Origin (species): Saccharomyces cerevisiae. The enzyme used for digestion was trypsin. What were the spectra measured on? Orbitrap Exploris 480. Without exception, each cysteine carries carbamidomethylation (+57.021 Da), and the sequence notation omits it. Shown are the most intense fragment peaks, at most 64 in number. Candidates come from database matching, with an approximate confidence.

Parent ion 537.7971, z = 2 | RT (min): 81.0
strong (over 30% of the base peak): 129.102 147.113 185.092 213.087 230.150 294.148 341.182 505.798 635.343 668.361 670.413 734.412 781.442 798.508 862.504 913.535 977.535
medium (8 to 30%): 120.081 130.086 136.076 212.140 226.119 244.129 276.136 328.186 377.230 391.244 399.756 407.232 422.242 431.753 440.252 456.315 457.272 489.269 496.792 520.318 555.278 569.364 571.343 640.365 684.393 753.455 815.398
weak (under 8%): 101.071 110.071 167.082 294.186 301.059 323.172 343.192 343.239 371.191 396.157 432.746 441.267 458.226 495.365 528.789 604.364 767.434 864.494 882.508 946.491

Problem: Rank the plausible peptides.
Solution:
#1 PDKVDLIM[Oxidation]K - 0.99

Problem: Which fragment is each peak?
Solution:
ion	m/z
y1+	147.113
y2+	294.148
y3+	407.232
y4+	520.318
y5+	635.343
y6+	734.412
y7+	862.504
y7++	431.753
y8+	977.535
y8++	489.269
b2+	213.087
b3+	341.182
b4+	440.252
b5+	555.278
b6+	668.361
b7+	781.442
y1-H2O+	129.102
y1-NH3+	130.086
y2-CH4SO+	230.150
y2-H2O+	276.136
y4-CH4SO+	456.315
y5-CH4SO+	571.343
y6-CH4SO+	670.413
y7-CH4SO+	798.508
y7-CH4SO++	399.756
y8-CH4SO+	913.535
y8-CH4SO++	457.272
b3-H2O+	323.172
b4-H2O+	422.242
a2+	185.092
a6+	640.365
a7+	753.455
p-CH4SO++	505.798
p-H2O++	528.789
DK internal	244.129
VDL internal	328.186
VDLI internal	441.267
DKVD internal	458.226